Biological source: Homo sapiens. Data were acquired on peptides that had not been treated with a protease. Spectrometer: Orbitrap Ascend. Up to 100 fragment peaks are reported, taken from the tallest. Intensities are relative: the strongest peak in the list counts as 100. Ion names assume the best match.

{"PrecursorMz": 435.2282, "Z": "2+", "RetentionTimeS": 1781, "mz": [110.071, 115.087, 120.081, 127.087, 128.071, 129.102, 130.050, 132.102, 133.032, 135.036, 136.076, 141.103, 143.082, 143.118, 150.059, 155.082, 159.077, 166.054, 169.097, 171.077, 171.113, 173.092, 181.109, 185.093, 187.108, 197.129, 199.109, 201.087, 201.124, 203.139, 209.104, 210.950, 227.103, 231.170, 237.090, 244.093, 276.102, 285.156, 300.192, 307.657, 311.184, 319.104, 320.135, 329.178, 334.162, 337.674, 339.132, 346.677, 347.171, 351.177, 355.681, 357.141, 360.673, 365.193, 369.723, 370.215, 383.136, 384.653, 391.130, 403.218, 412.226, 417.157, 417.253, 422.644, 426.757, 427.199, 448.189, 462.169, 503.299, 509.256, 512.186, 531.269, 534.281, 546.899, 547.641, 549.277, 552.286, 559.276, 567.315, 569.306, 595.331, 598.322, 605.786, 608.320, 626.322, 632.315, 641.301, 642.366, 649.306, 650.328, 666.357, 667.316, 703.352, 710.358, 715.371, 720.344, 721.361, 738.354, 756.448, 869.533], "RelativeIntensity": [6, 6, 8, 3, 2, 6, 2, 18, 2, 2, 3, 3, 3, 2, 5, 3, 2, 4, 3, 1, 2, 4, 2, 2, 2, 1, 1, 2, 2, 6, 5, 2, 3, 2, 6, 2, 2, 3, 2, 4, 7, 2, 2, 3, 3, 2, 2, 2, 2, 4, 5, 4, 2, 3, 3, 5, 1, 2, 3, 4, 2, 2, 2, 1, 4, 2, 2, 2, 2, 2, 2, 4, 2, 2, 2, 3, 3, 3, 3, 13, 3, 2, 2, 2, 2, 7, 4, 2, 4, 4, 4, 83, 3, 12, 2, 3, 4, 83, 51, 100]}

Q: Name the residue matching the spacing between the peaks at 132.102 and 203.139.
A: The two peaks differ by 71.037; this matches alanine (A), residue mass 71.037.

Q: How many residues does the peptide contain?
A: 9 residues long.

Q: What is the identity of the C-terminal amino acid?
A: Residue: leucine or isoleucine (L/I).

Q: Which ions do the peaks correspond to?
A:
a2: 127.09
y1: 132.10
b2: 155.08
y2: 203.14
b3: 311.18
b7^2: 334.16
int. PGSD: 357.14
b8-H2O^2: 360.67
b6-H2O: 534.28
b6: 552.29
y6: 559.28
b7-H2O: 649.31
b7: 667.32
a8: 710.36
y7: 715.37
b8-H2O: 720.34
b8: 738.35

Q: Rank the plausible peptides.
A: GPRPGSDAL 99%

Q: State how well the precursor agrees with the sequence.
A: Calculated m/z: 435.2274; error: +1.8 ppm.

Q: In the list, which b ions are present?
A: b2, b3, b6, b7 and b8.